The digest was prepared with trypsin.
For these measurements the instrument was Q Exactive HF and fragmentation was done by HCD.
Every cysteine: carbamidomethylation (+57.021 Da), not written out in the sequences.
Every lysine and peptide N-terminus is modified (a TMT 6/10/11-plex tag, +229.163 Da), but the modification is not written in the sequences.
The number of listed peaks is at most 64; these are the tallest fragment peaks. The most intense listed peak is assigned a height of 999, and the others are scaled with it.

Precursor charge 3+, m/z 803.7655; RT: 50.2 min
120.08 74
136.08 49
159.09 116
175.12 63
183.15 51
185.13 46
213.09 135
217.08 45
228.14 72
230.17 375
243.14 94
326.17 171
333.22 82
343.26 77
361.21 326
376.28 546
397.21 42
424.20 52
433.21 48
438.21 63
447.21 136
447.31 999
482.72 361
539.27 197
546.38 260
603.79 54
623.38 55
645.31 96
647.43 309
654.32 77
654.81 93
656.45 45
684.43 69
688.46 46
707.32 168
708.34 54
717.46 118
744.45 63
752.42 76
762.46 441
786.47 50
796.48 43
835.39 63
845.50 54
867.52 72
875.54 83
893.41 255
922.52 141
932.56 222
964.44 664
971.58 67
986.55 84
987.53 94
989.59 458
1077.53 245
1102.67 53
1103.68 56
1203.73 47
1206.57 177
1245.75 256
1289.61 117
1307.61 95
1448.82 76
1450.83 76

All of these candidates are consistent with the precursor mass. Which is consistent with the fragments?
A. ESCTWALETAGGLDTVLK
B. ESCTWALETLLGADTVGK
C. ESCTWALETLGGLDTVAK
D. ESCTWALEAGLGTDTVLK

C: ESCTWALETLGGLDTVAK.

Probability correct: 0.99
Assignments:
- immonium W, 159.09
- int. AL, 185.13
- int. DT, 217.08
- int. LGG, 228.14
- cleaved tag, 230.17
- int. LE, 243.14
- y1, 376.28
- y2, 447.31
- y3, 546.38
- y4, 647.43
- b4, 707.32
- y5-H2O, 744.45
- y5, 762.46
- y6, 875.54
- b5, 893.41
- y7, 932.56
- b6, 964.44
- y8-H2O, 971.58
- y8, 989.59
- b7, 1077.53
- y9, 1102.67
- y9 M+1, 1103.68
- y10, 1203.73
- b8, 1206.57
- b9-H2O, 1289.61
- b9, 1307.61